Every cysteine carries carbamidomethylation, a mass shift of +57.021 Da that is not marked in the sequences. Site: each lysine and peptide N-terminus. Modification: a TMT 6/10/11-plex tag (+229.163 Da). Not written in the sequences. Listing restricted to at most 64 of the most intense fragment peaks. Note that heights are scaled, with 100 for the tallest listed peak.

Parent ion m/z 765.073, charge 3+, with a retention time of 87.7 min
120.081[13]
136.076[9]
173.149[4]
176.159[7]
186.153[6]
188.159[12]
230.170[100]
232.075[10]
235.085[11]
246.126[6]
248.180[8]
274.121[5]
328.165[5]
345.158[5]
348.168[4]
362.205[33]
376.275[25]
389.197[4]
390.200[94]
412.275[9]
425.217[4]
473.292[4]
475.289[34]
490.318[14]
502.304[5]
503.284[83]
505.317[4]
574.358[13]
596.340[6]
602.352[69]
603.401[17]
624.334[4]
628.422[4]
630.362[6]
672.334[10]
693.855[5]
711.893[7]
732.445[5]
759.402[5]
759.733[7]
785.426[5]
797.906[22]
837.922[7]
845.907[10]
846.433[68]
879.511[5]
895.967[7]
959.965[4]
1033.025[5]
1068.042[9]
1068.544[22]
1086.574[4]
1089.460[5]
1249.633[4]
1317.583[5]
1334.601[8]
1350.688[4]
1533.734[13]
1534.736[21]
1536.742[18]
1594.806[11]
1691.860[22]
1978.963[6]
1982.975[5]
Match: unknown
Measured neutral mass: 2292.197 Da

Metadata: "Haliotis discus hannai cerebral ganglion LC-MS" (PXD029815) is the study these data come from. Sample: Haliotis discus hannai. Experimental condition: run type: fraction series; material: cerebral ganglion; time of day: 00:00 (group D) and 12:00 (group L) mixed in TMT set. Protein digestion was performed with trypsin. Note that the data were acquired on LTQ FT with HCD fragmentation.